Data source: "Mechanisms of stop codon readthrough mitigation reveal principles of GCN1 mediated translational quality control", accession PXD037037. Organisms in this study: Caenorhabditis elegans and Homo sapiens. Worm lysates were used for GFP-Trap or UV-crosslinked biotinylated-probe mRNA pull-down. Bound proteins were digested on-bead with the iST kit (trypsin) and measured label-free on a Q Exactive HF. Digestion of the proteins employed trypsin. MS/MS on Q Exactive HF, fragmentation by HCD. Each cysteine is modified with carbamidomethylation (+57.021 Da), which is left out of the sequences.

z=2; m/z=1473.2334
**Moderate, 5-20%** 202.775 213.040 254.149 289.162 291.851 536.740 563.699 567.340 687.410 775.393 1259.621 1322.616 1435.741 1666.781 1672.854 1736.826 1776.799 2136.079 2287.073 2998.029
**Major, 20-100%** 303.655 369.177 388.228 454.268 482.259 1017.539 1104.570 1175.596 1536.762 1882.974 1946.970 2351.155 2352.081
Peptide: IDGPVISESTPIAETIM(+15.99)ASSNESLVVNR (highly likely, 90%)
Modified residues: oxidation on M17
Bonds covered: 13 of 27
Species: Homo sapiens
Precursor neutral mass: 2944.452 Da
Peak assignments: 254.149 internal GPV | 289.162 y2 | 369.177 internal DGPV | 388.228 y3 | 482.259 b5 | 687.410 y6 | 1017.539 y9 | 1104.570 y10 | 1175.596 y11 | 1322.616 y12 | 1435.741 y13 | 1536.762 y14 | 1672.854 y16-CH4SO | 1736.826 y16 | 1882.974 y18-CH4SO | 1946.970 y18 | 2351.155 y22